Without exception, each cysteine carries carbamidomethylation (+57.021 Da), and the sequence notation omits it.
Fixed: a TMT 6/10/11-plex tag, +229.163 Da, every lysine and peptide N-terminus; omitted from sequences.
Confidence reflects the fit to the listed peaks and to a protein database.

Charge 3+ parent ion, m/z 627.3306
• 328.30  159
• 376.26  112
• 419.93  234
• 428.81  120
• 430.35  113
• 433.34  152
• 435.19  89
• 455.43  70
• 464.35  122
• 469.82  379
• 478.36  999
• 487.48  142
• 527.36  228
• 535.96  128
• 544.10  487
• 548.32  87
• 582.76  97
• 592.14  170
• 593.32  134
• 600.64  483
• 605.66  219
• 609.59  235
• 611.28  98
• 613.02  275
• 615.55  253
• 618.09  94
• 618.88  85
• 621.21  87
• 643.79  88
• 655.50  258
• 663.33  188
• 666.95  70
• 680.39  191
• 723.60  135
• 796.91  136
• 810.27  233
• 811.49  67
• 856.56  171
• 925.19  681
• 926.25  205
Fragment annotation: y3 +M[Oxidation]LR (435.19) | y4 +L (548.32) | y5 +D (663.33) | y6 +F (810.27) | y7 +D (925.19) | b2 +IS (430.35) | b3 +P (527.36) | b4 +Q (655.50) | b6 +SN (856.56) | b7++ +V (478.36) | b8++ +D (535.96) | b9++ +F (609.59) | b10++ +D (666.95) | b11++ +L (723.60) | b12++ +M[Oxidation] (796.91) | b9-H2O++ (600.64) | y7 isotope (926.25)
Candidate: ISPQSNVDFDLM[Oxidation]LR
Match confidence: very high, 99%
Other candidates: none
Mods: oxidation on M12; Molecular formula: C79[13C]4H135N20[15N]O26S; Share of listed intensity explained: 54%; Bonds covered: 10 of 13; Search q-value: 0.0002; Protein match: Methyltransferase-like 26 (METTL26, Q96S19); Position in protein: 148-161; Species: Homo sapiens; Residues whose order the peaks leave open: I1-S2, S5-N6, L13-R14

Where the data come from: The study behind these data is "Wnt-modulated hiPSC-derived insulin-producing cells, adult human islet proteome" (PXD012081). Derived from Homo sapiens. Experimental condition: run type: fraction series; material: hiPSC-derived pancreatic endocrine cells and adult pancreatic islets (mixed in TMT pool); extract: basic pH reversed-phase peptide fraction. Enzymatic digestion was performed using trypsin. Spectra were acquired by CID fragmentation; the instrument was Orbitrap Fusion. Low-resolution MS/MS; allow 0.5 m/z on fragment masses.